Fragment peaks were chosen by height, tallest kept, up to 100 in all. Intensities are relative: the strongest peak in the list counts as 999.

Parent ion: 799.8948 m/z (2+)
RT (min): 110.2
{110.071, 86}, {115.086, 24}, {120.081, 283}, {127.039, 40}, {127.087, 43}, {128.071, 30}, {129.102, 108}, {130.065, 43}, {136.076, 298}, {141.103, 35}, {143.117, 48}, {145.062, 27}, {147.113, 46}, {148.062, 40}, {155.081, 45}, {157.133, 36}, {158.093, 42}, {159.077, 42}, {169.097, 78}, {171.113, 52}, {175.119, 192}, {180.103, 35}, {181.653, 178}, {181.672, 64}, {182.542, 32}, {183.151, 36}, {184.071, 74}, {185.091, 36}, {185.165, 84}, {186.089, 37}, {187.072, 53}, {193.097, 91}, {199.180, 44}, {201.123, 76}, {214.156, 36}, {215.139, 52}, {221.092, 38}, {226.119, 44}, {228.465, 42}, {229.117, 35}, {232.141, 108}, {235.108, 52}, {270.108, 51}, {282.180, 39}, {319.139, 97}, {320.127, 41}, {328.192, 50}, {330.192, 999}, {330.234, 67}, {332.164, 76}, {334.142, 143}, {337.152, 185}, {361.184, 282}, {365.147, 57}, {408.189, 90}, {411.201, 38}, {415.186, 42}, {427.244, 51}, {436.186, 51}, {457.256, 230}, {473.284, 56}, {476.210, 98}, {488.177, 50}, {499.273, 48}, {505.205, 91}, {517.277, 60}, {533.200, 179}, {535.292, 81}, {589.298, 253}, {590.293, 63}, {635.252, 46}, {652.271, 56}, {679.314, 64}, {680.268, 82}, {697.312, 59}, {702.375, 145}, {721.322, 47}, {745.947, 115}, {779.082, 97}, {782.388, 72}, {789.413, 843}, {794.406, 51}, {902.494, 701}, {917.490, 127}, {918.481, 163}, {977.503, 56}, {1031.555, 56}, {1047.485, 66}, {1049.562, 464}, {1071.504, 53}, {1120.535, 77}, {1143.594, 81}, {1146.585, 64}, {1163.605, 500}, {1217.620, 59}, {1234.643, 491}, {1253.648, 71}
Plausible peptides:
1. GSGYANFLSILDEGR (99%)
Modifications: none
Precursor mass error: +0.9 ppm
Backbone bonds with an ion: 12 of 14
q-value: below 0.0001
Stretches of unproven order: G1-S2, G3-Y4
Marked peaks:
m/z 175.119: y1
m/z 232.141: y2
m/z 361.184: y3
m/z 476.210: y4
m/z 589.298: y5
m/z 702.375: y6
m/z 789.413: y7
m/z 902.494: y8
m/z 1049.562: y9
m/z 1163.605: y10
m/z 1234.643: y11
m/z 145.062: b2
m/z 365.147: b4
m/z 436.186: b5
m/z 158.093: y1-NH3
m/z 1031.555: y9-H2O
m/z 1146.585: y10-NH3
m/z 1217.620: y11-NH3
m/z 184.071: b3-H2O
m/z 533.200: b6-NH3
m/z 680.268: b7-NH3
m/z 337.152: a4
m/z 408.189: a5
m/z 159.077: internal EG-CO
m/z 186.089: internal AN
m/z 187.072: internal EG
m/z 193.097: internal GY-CO
m/z 201.123: internal LS
m/z 221.092: internal GY
m/z 229.117: internal LD
m/z 235.108: internal YA
m/z 415.186: internal LDEG
m/z 120.081: imm. F
m/z 136.076: imm. Y

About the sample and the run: The sample was taken from Mycobacterium tuberculosis H37Rv. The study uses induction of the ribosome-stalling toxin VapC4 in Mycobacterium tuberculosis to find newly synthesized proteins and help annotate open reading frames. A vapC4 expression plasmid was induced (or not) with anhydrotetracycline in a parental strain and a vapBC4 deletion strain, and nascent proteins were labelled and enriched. Protease for the digest: trypsin. Tandem mass spectra were obtained on Orbitrap Eclipse.